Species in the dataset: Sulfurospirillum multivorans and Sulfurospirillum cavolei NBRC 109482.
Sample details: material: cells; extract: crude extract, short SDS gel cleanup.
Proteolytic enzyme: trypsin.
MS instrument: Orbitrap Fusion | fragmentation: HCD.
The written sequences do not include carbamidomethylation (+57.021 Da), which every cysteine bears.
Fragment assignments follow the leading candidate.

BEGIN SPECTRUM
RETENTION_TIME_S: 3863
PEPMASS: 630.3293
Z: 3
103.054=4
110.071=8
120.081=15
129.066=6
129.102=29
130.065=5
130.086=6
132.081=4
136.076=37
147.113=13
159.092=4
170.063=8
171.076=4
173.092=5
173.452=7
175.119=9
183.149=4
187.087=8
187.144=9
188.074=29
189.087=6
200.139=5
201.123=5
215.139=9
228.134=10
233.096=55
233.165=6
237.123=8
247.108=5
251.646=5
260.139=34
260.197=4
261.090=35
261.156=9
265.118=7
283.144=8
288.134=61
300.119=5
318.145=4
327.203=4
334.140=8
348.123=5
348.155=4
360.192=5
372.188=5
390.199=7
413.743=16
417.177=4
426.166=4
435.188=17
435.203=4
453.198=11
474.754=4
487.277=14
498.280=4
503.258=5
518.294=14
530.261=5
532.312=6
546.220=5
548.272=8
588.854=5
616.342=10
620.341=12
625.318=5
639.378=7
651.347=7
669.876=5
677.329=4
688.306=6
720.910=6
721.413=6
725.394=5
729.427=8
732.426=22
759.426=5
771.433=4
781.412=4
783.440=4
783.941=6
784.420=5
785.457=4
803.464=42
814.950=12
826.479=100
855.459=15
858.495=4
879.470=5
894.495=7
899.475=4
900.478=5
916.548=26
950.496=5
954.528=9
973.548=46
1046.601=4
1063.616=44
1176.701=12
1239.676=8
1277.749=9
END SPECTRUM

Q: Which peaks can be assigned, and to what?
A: [(147.113, "y1"), (261.156, "y2"), (390.199, "y3"), (518.294, "y4"), (732.426, "y6"), (803.464, "y7"), (916.548, "y8"), (1063.616, "y9"), (532.312, "y9^2"), (1176.701, "y10"), (588.854, "y10^2"), (1277.749, "y11"), (639.378, "y11^2"), (720.910, "y12^2"), (771.433, "y13^2"), (814.950, "y14^2"), (879.470, "y15^2"), (261.090, "b2"), (348.123, "b3"), (129.102, "y1-H2O"), (130.086, "y1-NH3"), (372.188, "y3-H2O"), (785.457, "y7-H2O"), (233.096, "a2"), (453.198, "int. STYT"), (120.081, "F immonium"), (136.076, "Y immonium"), (721.413, "y12^2 M+1")]

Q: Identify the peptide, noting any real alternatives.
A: MESTYTIFLATLKENK
Probability correct: 99%

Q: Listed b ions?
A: b2 and b3.

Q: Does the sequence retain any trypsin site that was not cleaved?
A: 1 left uncut: after K13.

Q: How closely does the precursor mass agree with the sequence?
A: Expected m/z 630.3290; deviation +0.5 ppm.

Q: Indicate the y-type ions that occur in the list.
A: y1, y2, y3, y4, y6, y7, y8, y9, y10, y11, y12, y13, y14 and y15.